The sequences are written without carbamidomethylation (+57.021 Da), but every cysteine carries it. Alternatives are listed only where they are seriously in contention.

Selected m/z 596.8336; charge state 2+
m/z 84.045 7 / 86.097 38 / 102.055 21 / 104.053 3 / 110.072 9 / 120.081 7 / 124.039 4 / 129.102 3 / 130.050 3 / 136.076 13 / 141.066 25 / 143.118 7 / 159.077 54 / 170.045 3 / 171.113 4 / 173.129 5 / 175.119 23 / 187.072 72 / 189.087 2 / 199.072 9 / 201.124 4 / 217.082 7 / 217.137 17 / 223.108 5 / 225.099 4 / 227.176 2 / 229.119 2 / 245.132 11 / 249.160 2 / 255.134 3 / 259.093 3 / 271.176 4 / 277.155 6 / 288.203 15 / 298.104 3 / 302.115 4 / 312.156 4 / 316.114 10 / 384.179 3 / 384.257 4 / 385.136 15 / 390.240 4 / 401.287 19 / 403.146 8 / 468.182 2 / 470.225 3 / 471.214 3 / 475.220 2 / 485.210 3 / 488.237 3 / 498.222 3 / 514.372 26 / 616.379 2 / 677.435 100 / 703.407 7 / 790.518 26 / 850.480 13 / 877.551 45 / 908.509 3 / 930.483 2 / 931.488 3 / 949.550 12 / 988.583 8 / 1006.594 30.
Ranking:
#1 GEESIYLLLR 0.99
Chemical formula: C54H89N13O17; Calculated mass: 1191.6499 Da; Mass error: +2.3 ppm; Matched intensity: 77%; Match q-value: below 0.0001; Protein: peptidase Do (GPY51_09035, A0A6L9JHY0); Order taken from the database: G1-E2
Peak annotations: 84.05 (immonium E-H2O) | 86.10 (immonium L/I) | 102.06 (immonium E) | 136.08 (immonium Y) | 159.08 (a2) | 173.13 (int. SI-CO) | 175.12 (y1) | 187.07 (b2) | 189.09 (int. ES-CO) | 199.07 (int. ES-H2O) | 201.12 (int. SI) | 217.08 (int. ES) | 227.18 (int. LL) | 249.16 (int. IY-CO) | 259.09 (int. EE) | 271.18 (y2-NH3) | 277.16 (int. IY) | 288.20 (y2) | 298.10 (b3-H2O) | 316.11 (b3) | 384.26 (y3-NH3) | 385.14 (b4-H2O) | 390.24 (int. IYL) | 401.29 (y3) | 403.15 (b4) | 498.22 (b5-H2O) | 514.37 (y4) | 677.44 (y5) | 790.52 (y6) | 877.55 (y7) | 988.58 (y8-H2O) | 1006.59 (y8)

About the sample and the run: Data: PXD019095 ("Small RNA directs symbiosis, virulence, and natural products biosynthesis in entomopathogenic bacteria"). The sample material stems from Photorhabdus laumondii. The protease here was trypsin. The instrument used was Q Exactive.